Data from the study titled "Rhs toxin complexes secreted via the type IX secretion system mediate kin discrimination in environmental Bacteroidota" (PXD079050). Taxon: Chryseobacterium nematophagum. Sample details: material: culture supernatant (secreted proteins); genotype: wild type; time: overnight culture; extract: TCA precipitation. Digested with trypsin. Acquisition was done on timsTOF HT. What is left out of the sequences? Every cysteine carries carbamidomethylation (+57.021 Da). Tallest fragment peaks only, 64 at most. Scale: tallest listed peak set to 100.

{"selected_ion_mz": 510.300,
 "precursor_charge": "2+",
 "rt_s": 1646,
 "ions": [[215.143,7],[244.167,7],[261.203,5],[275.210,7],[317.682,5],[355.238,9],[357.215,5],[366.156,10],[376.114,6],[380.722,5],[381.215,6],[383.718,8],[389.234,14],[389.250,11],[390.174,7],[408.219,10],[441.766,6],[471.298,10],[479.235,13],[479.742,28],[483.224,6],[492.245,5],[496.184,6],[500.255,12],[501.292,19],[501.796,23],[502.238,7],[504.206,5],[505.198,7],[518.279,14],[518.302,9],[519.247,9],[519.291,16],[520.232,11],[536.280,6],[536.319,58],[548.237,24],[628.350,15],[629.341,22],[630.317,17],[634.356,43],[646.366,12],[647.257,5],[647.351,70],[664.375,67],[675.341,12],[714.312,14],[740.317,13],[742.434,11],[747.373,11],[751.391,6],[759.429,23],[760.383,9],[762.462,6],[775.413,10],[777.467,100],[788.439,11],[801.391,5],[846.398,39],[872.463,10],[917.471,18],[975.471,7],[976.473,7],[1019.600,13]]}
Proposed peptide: ELLQFNKK (very strong, 98%)
Explained intensity: 41%
Bond coverage: 5 of 7
Measured neutral mass: 1018.585 Da
Order not shown by the fragments: E1-L2
Peak annotations: 215.143 (a2) | 275.210 (y2) | 380.722 (y6-NH3²⁺) | 389.234 (y6²⁺) | 389.250 (y3) | 390.174 (int(QFN)) | 501.292 (precursor-H2O²⁺) | 501.796 (precursor-H2O²⁺ 13C) | 519.291 (y4-NH3) | 536.319 (y4) | 647.351 (y5-NH3) | 664.375 (y5) | 777.467 (y6)